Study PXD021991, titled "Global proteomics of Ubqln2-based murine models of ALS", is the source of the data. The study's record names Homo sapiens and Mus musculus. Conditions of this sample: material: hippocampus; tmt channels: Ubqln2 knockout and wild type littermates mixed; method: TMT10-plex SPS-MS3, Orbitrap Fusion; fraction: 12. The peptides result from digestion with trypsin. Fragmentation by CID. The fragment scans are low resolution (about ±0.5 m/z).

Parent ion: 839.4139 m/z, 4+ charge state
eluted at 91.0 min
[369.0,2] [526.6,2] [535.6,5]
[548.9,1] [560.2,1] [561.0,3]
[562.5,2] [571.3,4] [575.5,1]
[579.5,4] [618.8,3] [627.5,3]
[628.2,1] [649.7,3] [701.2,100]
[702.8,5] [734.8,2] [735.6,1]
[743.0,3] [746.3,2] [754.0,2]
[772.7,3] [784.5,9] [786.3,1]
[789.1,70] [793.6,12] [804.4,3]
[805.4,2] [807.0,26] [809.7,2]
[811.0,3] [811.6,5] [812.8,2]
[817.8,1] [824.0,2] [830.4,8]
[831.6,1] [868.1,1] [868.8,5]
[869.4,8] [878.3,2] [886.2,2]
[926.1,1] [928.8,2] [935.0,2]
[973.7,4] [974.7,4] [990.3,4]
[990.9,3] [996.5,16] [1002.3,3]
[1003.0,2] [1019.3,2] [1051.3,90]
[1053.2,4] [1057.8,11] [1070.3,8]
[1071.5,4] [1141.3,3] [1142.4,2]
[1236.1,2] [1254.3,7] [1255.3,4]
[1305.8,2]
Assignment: [Acetyl]-AAPSPSGGGGSGGGGGTPGPIGPPASGHPAVSSMQGK[TMT6plex]
Confidence: 0.90
Elemental formula: C138[13C]4H225N42[15N]O49S
Intensity explained: 44%
Bonds covered: 3 of 36
Protein's organism: Mus musculus
Neutral mass: 3353.626 Da
Order not shown by the fragments: A1-A2, P3-S4, P5-T17, P18-K37
Peak labels:
y20(2+) 1051.3
y20(3+) 701.2
y33(3+) 996.5
y35(3+) 1057.8
b4 369.0